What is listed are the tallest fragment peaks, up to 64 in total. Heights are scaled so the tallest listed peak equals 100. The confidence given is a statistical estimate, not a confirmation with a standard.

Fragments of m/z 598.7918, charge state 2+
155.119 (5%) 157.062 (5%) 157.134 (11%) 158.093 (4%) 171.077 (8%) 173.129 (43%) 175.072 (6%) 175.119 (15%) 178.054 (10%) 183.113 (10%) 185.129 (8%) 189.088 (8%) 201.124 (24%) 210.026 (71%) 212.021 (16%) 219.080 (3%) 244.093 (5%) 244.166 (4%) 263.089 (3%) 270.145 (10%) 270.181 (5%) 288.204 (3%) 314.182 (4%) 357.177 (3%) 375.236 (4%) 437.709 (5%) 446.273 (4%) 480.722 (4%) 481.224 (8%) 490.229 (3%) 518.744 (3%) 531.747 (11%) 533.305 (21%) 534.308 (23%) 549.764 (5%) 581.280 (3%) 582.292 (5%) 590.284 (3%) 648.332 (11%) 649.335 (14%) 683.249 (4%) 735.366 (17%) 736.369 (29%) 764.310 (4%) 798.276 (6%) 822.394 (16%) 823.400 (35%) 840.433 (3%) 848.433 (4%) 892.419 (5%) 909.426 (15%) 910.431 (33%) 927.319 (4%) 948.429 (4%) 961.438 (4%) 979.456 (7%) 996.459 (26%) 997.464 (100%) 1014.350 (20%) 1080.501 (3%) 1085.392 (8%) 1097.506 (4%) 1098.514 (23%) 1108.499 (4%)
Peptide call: VTSSSSDSASLR
Match confidence: firm
Chemical formula: C46H81N15O22; Matched intensity: 30%; Cleavages seen: 11 of 11; Taxon: Chlamydomonas reinhardtii; Precursor neutral mass: 1195.569 Da; Order not fixed by the main ion series: none
Ions assigned: y1-NH3 = 158.093, a2 = 173.129, y1 = 175.119, b2-H2O = 183.113, b2 = 201.124, b3-H2O = 270.145, y2 = 288.204, b4-H2O = 357.177, y3 = 375.236, y4 = 446.273, y5 = 533.305, p-NH3++ = 590.284, y6 = 648.332, y7 = 735.366, y8 = 822.394, y9 = 909.426, y10 = 996.459, y11 = 1097.506

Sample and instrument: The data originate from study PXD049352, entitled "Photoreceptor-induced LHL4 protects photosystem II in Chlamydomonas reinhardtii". Species: Chlamydomonas reinhardtii. Proteins were cut into peptides with trypsin. The instrument used was Orbitrap Exploris 480.